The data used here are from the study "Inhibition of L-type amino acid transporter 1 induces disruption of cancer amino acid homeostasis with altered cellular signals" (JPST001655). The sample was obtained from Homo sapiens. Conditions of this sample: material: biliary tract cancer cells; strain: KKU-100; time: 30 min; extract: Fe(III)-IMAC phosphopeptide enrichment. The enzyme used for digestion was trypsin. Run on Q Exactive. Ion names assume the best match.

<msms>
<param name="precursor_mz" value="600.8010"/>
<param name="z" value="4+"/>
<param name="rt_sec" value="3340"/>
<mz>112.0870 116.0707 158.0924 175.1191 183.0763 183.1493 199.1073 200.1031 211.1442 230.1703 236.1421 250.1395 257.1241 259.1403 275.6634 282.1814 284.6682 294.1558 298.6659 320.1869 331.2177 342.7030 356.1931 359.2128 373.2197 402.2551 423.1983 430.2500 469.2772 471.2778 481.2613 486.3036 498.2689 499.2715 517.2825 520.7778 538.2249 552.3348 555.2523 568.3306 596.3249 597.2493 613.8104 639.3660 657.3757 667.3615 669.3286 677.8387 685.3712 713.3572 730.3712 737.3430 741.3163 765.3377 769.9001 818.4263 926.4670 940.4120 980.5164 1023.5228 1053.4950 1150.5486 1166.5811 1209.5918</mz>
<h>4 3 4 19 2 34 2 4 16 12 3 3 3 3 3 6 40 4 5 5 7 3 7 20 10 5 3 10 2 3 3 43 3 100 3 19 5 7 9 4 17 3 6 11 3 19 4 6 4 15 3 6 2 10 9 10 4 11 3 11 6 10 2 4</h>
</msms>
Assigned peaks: y1 = 175.12, y3 = 373.22, y4 = 486.30, y6 = 730.37, y9++ = 520.78, y11++ = 613.81, y12++ = 677.84, y13++ = 713.36, y14++ = 769.90, y15++ = 818.43, b1 = 359.21, b2 = 430.25, b3 = 597.25, b5 = 765.34, y1-NH3 = 158.09, y2-NH3 = 259.14, y3-NH3 = 356.19, y4-NH3 = 469.28, y8-NH3 = 926.47, y9-NH3 = 1023.52, y11-NH3 = 1209.59, y12-NH3++ = 669.33, b3-H3PO4 = 499.27, b4-H3PO4 = 596.32, b5-H3PO4 = 667.36, a1 = 331.22, a2 = 402.26, a5 = 737.34, int(PL-CO) = 183.15, int(PT) = 199.11, int(AQ) = 200.10, int(PL) = 211.14, int(AQG) = 257.12, int(APL) = 282.18, int(PGRED) = 555.25, imm. R-NH3 = 112.09, whole tag = 230.17
Rank 1: [TMT6plex]-EAS[Phospho]PAPLAQGEPGREDLPTR
Estimated confidence: confident, 99%
Alternatives: nothing close
PTMs: a TMT 6/10/11-plex tag on the N-terminus and phosphorylation on S3
Error: +2.7 ppm
Explained intensity: 75%
Cleavages seen: 13 of 19
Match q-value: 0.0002
Protein: PHD and RING finger domain-containing protein 1 (PHRF1, Q9P1Y6)
Residues: 1200-1219
Observed mass: 2399.175 Da
Residues the ladder does not order: P4-A5, G10-E11, P12-R14, E15-D16, P18-T19